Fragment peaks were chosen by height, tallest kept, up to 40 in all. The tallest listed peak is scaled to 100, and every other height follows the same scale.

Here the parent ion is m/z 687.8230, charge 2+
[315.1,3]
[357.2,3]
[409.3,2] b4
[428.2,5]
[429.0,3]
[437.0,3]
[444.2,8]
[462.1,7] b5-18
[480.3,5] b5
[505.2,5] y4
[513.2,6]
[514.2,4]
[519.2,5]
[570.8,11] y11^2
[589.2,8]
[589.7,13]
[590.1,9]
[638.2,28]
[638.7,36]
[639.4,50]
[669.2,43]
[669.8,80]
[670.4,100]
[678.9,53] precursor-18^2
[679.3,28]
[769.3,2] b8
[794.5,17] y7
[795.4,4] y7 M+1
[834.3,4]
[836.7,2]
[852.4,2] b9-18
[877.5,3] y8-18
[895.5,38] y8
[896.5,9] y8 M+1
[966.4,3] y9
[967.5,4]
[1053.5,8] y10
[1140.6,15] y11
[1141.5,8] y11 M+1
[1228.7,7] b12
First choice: SFSSATSTTEQTK
Match probability: 0.99
PTMs: none
Calculated mass: 1373.6311 Da
Mass error: +0.3 ppm
Matched intensity: 31%
Cleavages seen: 8 of 12
Protein match: Nucleoporin NUP2 (NUP2, P32499)
Residues: 248-260
Taxon: Saccharomyces cerevisiae
Observed mass: 1373.631 Da
Residues the ladder does not order: S1-F2, S7-T8, E10-T12

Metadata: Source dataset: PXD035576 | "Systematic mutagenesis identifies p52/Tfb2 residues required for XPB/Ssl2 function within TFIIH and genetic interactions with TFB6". Derived from Saccharomyces cerevisiae. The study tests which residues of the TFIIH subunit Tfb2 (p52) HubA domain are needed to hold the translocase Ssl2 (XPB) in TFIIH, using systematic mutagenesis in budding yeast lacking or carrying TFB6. Proteins were subjected to digestion with trypsin. Instrument for these spectra: Orbitrap Eclipse. Fragment tolerance: 0.5 m/z.